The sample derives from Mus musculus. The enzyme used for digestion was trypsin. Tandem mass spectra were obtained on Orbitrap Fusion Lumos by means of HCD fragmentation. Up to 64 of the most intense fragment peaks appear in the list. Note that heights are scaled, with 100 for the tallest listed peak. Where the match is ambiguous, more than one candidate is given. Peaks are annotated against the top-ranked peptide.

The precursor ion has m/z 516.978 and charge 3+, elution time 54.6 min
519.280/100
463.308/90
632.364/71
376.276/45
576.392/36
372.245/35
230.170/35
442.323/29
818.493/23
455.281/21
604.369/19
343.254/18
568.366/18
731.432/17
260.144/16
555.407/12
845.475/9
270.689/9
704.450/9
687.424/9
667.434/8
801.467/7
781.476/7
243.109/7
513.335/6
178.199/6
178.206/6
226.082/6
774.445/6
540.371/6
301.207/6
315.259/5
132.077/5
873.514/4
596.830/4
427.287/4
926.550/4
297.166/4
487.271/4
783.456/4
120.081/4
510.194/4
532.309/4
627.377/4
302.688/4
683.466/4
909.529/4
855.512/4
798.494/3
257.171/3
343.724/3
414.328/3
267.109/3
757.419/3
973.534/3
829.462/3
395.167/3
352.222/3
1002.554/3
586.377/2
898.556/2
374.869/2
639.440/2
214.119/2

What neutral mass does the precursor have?
By the relation M = (m/z − 1.00728) × 3, M is 1547.912 Da.

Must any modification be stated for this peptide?
Yes, this peptide has a TMT 6/10/11-plex tag on the N-terminus, oxidation on M3 and a TMT 6/10/11-plex tag on K10.

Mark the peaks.
ion	m/z
y(1) +K[TMT6plex]	376.276
y(2) +S	463.308
y(3) +L	576.392
y(4) +Q	704.450
y(5) +N	818.493
b(1) +[TMT6plex]-A	301.207
b(2) +A	372.245
b(3) +M[Oxidation]	519.280
b(4) +I	632.364
b(5) +V	731.432
b(6) +N	845.475
b(7) +Q	973.534
y(4)-NH3	687.424
y(4)-H2O++	343.724
y(5)-NH3	801.467
b(3)-CH4SO	455.281
b(4)-CH4SO	568.366
b(5)-CH4SO	667.434
b(6)-CH4SO	781.476
b(7)-CH4SO	909.529
a(4)	604.369
int VN	214.119
int NQ	243.109
tag ion	230.170

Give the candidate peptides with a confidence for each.
[TMT6plex]-AAM[Oxidation]IVNQLSK[TMT6plex]
Reliability: 0.99

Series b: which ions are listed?
b1, b2, b3, b4, b5, b6 and b7.

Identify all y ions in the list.
y1, y2, y3, y4 and y5.